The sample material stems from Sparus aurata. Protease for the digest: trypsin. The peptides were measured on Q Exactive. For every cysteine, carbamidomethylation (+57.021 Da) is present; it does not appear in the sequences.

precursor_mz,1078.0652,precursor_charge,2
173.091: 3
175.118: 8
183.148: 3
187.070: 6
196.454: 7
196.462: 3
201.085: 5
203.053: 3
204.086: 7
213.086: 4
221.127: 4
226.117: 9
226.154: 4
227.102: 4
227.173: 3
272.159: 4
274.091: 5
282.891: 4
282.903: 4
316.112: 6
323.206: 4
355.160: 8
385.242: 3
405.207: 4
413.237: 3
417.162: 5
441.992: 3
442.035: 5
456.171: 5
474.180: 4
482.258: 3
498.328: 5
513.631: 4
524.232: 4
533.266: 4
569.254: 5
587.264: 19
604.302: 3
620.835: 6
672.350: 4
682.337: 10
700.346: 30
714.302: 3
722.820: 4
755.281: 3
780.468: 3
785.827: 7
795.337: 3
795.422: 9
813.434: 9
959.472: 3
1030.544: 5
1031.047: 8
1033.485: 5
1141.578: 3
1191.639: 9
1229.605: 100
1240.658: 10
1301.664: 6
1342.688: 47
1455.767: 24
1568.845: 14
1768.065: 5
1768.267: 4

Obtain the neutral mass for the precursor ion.
Evaluating 2 × (m/z − 1.00728) gives 2154.116 Da.

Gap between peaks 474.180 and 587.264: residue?
Subtraction gives 113.084, which matches the residue mass of leucine or isoleucine (L/I) (113.084).

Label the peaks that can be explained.
175.12 [y1 +R]; 405.21 [y3 +TE]; 533.27 [y4 +Q]; 604.30 [y5 +A]; 1033.49 [y9]; 1229.61 [y11 +PV]; 1342.69 [y12 +L]; 1455.77 [y13 +I]; 1568.85 [y14 +L]; 187.07 [b2 +DA]; 316.11 [b3 +E]; 417.16 [b4 +T]; 474.18 [b5 +G]; 587.26 [b6 +L]; 700.35 [b7 +L]; 813.43 [b8 +I]; 456.17 [b5-18]; 569.25 [b6-18]; 682.34 [b7-18]; 795.42 [b8-18]; 672.35 [a7]; 173.09 [int AE-28]; 201.09 [int AE]; 227.17 [int LL]; 272.16 [int TGL]; 385.24 [int TGLL]

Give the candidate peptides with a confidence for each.
DAETGLLILPVTEQAAQTER
ID confidence: 0.99
Runners-up: n/a

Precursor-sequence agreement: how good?
Error in ppm: -0.5 (calculated m/z 1078.0657).

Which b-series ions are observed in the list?
b2, b3, b4, b5, b6, b7 and b8.

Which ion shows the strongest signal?
m/z: 1229.605 | Ion: y11 | Description: the last 11 residues (PVTEQAAQTER), charge 1+